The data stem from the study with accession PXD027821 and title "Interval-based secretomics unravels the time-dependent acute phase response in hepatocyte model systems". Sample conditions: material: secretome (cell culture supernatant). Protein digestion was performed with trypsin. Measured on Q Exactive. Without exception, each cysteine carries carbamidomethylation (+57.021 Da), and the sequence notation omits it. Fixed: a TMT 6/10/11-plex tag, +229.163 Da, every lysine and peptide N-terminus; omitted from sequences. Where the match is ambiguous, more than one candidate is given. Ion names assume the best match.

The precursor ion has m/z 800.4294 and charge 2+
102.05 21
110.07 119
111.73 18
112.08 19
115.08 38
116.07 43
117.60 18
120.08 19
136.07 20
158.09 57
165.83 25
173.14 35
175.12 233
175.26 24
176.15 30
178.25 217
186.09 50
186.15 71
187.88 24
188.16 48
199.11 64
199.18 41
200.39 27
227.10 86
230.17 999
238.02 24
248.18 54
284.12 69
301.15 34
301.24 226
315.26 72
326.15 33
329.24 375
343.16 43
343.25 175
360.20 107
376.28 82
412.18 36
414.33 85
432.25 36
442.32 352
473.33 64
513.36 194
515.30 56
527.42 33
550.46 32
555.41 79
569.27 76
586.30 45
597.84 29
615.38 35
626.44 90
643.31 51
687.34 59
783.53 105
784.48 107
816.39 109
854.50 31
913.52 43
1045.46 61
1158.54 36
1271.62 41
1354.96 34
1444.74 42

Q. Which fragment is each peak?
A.
m/z 175.12: y1
m/z 360.20: y3
m/z 586.30: y5
m/z 687.34: y6
m/z 816.39: y7
m/z 1045.46: y10
m/z 1158.54: y11
m/z 1271.62: y12
m/z 329.24: b1
m/z 442.32: b2
m/z 555.41: b3
m/z 784.48: b6
m/z 913.52: b7
m/z 569.27: y5-NH3
m/z 301.24: a1
m/z 414.33: a2
m/z 527.42: a3
m/z 284.12: int(PEG)
m/z 343.16: int(IGGD)
m/z 412.18: int(PEGQ)
m/z 230.17: whole tag

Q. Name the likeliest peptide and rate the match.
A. VLIGGDETPEGQR (very high)

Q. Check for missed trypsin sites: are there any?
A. None.

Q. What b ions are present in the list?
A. b1, b2, b3, b6 and b7.

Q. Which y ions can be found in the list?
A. y1, y3, y5, y6, y7, y10, y11 and y12.